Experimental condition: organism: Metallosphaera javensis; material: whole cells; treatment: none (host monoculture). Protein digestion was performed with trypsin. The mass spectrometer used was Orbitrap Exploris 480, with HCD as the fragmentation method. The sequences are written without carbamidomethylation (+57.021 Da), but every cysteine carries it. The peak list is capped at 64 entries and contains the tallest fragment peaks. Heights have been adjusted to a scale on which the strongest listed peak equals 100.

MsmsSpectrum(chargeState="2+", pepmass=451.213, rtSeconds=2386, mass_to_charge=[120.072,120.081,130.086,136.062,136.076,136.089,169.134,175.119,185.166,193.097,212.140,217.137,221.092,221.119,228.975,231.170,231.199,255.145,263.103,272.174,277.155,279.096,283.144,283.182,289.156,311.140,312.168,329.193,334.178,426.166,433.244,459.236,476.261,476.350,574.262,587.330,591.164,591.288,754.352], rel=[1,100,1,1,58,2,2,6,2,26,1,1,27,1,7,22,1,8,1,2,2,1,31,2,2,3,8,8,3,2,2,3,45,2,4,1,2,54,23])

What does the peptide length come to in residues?
Residues: 7.

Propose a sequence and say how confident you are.
FYDFGPR (confidence 99%)

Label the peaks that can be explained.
{"Imm-F": 120.08, "Imm-Y": 136.08, "y5": 591.29, "y4": 476.26, "a2": 283.14, "y6": 754.35, "y3-17": 312.17, "y3": 329.19, "y2-17": 255.15, "y1": 175.12, "y5-17": 574.26, "y4-17": 459.24, "b2": 311.14, "y2": 272.17, "b3": 426.17, "int YD": 279.10, "int DF": 263.10}

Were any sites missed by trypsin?
Missed sites: 0.

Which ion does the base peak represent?
The peak at m/z 120.081 comes from Imm-F, that is, the immonium ion of phenylalanine.